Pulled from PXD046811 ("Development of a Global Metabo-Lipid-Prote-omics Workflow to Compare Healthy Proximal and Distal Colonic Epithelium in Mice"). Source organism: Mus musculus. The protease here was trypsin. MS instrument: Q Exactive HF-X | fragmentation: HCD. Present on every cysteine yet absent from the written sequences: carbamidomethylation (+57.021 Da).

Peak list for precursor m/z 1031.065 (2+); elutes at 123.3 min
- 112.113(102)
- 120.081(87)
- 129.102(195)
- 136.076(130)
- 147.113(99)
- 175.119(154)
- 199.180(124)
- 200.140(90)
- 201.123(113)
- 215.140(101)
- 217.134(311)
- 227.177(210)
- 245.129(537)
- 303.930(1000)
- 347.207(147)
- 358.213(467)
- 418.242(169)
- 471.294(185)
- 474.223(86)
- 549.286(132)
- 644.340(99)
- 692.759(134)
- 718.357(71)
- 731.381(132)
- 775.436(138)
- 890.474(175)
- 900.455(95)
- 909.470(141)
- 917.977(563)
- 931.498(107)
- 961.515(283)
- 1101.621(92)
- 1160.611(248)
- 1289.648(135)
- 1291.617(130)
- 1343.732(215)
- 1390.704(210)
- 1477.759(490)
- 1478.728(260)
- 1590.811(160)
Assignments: 175.119: y1 +R, 347.207: y3 +TA, 418.242: y4 +A, 549.286: y5 +M, 775.436: y7 +IL, 890.474: y8 +D, 961.515: y9 +A, 1160.611: y11 +QA, 1289.648: y12 +E, 1390.704: y13 +T, 1477.759: y14 +S, 1590.811: y15 +L, 917.977: y17^2+ +PF, 227.177: b2 +IL, 471.294: b4 +PF, 909.470: y17-17^2+, 199.180: a2, 201.123: LS internal, 217.134: PF-28 internal, 245.129: PF internal, 358.213: LPF internal, 120.081: imm(F)
Best match: ILPFLSTEQAADILMATAR (prob. 90%)
Modified residues: none; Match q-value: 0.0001; Source protein: Protein PAT1 homolog 1 (Patl1, Q3TC46); Residues: 600-618; Measured neutral mass: 2060.115 Da